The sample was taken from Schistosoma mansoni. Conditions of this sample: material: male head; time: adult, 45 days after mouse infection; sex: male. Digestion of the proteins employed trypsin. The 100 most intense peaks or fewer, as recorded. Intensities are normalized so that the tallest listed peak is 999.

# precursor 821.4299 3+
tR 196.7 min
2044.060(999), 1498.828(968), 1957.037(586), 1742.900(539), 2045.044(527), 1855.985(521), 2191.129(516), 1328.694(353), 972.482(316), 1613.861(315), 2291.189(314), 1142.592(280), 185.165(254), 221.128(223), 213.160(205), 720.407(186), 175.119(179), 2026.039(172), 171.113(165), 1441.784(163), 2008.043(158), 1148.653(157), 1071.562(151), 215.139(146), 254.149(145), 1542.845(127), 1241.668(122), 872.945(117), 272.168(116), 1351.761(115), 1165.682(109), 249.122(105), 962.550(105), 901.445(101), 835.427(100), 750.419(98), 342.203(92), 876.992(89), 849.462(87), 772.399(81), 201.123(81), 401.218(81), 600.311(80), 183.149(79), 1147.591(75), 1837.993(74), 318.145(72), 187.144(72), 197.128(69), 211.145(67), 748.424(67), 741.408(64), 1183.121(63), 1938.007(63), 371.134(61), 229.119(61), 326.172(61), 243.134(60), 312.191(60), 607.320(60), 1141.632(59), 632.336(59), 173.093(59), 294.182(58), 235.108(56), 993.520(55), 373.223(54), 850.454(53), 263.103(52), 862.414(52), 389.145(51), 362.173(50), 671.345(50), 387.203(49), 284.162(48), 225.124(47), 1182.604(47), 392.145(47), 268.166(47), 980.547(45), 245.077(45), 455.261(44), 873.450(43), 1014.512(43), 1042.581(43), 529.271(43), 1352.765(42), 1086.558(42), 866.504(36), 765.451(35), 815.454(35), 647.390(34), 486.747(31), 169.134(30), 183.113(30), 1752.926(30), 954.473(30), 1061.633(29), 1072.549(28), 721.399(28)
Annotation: 175.12 y1+, 272.17 y2+, 765.45 y6+, 866.50 y7+, 1165.68 y10+, 1351.76 y11+, 1498.83 y12+, 1613.86 y13+, 1742.90 y14+, 1855.99 y15+, 1957.04 y16+, 2044.06 y17+, 171.11 b2+, 2191.13 b19+, 748.42 y6-NH3+, 849.46 y7-NH3+, 962.55 y8-NH3+, 1061.63 y9-NH3+, 1148.65 y10-NH3+, 741.41 y12-NH3++, 1837.99 y15-H2O+, 2026.04 y17-H2O+, 254.15 b3-H2O+, 401.22 b4-H2O+, 173.09 internal AT, 183.11 internal TV-H2O, 185.17 internal VL-CO, 187.14 internal TI-CO, 197.13 internal TI-H2O, 201.12 internal TV, 213.16 internal VL, 215.14 internal TI, 221.13 internal TF-CO, 225.12 internal IE-H2O, 235.11 internal FS, 243.13 internal IE, 245.08 internal ED, 249.12 internal TF, 263.10 internal DF, 392.15 internal EDF, 1352.77 y11+ iso1
Rank 1: VATFSTIEDFWSVLTHTVRPR
How sure: 0.99
Modifications: none | Formula: C113H172N30O32 | Monoisotopic mass: 2461.2754 Da | Precursor mass error: -3.1 ppm | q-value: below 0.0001 | Observed mass: 2461.268 Da | Stretches of unproven order: V1-A2, T3-F4, S12-L14, H16-R19